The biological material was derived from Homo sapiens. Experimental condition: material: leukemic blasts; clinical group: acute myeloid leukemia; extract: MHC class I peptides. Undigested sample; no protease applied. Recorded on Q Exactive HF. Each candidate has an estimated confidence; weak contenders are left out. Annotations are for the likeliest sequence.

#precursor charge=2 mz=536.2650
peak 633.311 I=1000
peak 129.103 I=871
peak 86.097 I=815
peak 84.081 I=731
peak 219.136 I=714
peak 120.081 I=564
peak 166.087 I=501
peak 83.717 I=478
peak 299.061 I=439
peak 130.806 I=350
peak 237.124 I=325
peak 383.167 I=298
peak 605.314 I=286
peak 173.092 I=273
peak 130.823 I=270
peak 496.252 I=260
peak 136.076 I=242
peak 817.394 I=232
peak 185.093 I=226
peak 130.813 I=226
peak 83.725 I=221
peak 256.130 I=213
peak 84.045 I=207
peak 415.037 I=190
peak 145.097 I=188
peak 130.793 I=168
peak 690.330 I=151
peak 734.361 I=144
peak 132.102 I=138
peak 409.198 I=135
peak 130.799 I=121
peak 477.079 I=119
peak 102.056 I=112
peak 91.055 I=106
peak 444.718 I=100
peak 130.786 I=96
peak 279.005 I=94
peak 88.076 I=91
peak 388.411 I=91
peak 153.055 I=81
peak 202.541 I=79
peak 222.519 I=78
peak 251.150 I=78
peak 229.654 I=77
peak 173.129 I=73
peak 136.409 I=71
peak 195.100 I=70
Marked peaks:
- b5, 633.311
- immonium L/I, 86.097
- immonium F, 120.081
- y1, 166.087
- y2, 237.124
- b3, 383.167
- a5, 605.314
- b4, 496.252
- b7-18, 817.394
- a1, 84.045
- b6, 734.361
- b7-18(2+), 409.198
- b8-18(2+), 444.718
Rank 1: (-17.03)-QRDLHTTAF
Chance of being right: 0.99
Modifications: cyclisation to pyroglutamate on the N-terminus
Calculated monoisotopic mass: 1070.5145 Da
Mass error: +0.9 ppm
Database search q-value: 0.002
Source protein: General transcription factor 3C polypeptide 1 (GTF3C1, Q12789)
Protein positions: 194-202